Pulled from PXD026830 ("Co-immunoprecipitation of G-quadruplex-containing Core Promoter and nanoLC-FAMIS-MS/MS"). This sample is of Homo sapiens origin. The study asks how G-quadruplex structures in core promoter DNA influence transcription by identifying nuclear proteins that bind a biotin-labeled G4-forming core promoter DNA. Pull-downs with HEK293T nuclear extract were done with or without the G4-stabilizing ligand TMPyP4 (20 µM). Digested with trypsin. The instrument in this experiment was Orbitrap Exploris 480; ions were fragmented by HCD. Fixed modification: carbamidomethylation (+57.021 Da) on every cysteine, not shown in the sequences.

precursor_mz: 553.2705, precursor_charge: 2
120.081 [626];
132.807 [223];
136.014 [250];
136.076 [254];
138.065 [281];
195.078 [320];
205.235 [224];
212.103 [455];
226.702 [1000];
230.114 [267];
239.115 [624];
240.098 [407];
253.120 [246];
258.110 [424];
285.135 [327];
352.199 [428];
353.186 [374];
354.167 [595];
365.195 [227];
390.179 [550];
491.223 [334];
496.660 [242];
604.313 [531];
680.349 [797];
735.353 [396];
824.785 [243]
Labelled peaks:
m/z 253.120: y2
m/z 390.179: y3
m/z 491.223: y4
m/z 604.313: y5
m/z 735.353: y6
m/z 258.110: b2
m/z 240.098: b2-H2O
m/z 353.186: b3-H2O
m/z 354.167: b3-NH3
m/z 230.114: a2
m/z 239.115: internal TH
m/z 285.135: internal HF
m/z 352.199: internal LTH
m/z 120.081: F immonium
ID: QELMLTHFS, 0.99
Mods: none | Mass error: -0.8 ppm | Matched intensity: 58% | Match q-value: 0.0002 | Protein match: Putative nuclease HARBI1 (HARBI1, Q96MB7) | Position in protein: 341-349 | Organism: Homo sapiens | Measured neutral mass: 1104.526 Da